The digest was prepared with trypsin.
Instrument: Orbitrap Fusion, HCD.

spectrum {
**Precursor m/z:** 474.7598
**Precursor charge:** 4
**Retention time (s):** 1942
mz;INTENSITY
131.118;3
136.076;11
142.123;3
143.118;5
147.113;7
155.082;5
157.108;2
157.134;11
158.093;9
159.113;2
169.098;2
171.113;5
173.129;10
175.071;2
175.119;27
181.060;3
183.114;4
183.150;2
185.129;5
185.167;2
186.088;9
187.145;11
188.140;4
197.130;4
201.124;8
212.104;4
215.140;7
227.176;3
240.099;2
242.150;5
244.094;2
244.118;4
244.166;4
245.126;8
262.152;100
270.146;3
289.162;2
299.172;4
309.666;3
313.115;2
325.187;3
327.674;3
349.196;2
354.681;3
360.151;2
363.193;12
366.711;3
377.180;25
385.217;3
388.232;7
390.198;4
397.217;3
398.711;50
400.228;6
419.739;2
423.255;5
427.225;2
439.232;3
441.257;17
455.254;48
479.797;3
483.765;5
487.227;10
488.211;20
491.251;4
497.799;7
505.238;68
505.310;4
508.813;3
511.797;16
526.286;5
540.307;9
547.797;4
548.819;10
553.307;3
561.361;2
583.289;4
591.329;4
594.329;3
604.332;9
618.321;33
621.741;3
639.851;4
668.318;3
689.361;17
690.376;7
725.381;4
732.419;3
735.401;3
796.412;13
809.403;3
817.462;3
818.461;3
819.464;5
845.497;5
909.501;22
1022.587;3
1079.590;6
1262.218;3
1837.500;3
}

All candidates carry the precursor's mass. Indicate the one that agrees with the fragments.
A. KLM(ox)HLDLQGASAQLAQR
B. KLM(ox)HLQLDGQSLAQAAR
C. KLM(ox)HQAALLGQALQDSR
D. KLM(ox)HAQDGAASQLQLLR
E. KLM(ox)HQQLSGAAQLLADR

C.

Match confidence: 0.99
Fragment ions: int. LG-CO 143.118; y1-H2O 157.108; int. AL-CO 157.134; y1-NH3 158.093; int. LG 171.113; y1 175.119; int. AL 185.129; int. GQ 186.088; int. LL 227.176; int. LQ 242.150; int. QD 244.094; y4-H2O++ 244.118; y2-NH3 245.126; y2 262.152; int. LGQ 299.172; y5++ 309.666; b5++ 327.674; b6-NH3++ 354.681; y3-NH3 360.151; b6++ 363.193; y3 377.180; b7-NH3++ 390.198; b7++ 398.711; b8++ 455.254; y4-H2O 487.227; y4-NH3 488.211; y4 505.238; b9++ 511.797; b4 526.286; b10++ 540.307; b11++ 604.332; y5 618.321; b12++ 639.851; y6 689.361; b6 725.381; b7-CH4SO 732.419; b7 796.412; b8-CH4SO 845.497; b8 909.501; b9 1022.587